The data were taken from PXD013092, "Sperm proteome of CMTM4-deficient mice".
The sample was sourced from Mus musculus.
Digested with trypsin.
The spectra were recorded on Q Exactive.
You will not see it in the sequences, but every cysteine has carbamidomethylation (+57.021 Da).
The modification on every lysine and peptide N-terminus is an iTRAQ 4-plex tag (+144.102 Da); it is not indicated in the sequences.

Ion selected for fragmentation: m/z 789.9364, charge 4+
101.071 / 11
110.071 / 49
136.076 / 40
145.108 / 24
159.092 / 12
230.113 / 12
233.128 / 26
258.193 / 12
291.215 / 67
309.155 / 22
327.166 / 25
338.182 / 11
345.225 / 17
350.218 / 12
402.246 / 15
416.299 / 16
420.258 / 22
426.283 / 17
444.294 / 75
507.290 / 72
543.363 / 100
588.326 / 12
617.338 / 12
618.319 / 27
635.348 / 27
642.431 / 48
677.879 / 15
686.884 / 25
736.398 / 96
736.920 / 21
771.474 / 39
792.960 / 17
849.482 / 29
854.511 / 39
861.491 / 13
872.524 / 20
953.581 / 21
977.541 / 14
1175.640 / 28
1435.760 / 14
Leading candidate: ISVVVETVYTHVLHPYPTQITQSEK, 99%
Precursor error: +1.7 ppm | Backbone bonds with an ion: 18 of 24 | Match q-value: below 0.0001 | Organism: Mus musculus | Order not shown by the fragments: V8-H11, V12-L13, P15-Y16, P17-T18
Fragment annotation:
101.071 / 11 = Imm-Q
110.071 / 49 = Imm-H
136.076 / 40 = Imm-Y
145.108 / 24 = whole tag
159.092 / 12 = none
230.113 / 12 = TQ internal
233.128 / 26 = none
258.193 / 12 = b1
291.215 / 67 = y1
309.155 / 22 = PTQ-H2O internal
327.166 / 25 = PTQ internal
338.182 / 11 = THV internal
345.225 / 17 = b2
350.218 / 12 = HVL internal
402.246 / 15 = y2-H2O
416.299 / 16 = a3
420.258 / 22 = y2
426.283 / 17 = b3-H2O
444.294 / 75 = b3
507.290 / 72 = y3
543.363 / 100 = b4
588.326 / 12 = y9++
617.338 / 12 = y4-H2O
618.319 / 27 = y4-NH3
635.348 / 27 = y4
642.431 / 48 = b5
677.879 / 15 = b11-H2O++
686.884 / 25 = b11++
736.398 / 96 = y5
736.920 / 21 = none
771.474 / 39 = b6
792.960 / 17 = b13++
849.482 / 29 = y6
854.511 / 39 = b7-H2O
861.491 / 13 = b14++
872.524 / 20 = b7
953.581 / 21 = b8-H2O
977.541 / 14 = y7
1175.640 / 28 = y9
1435.760 / 14 = y11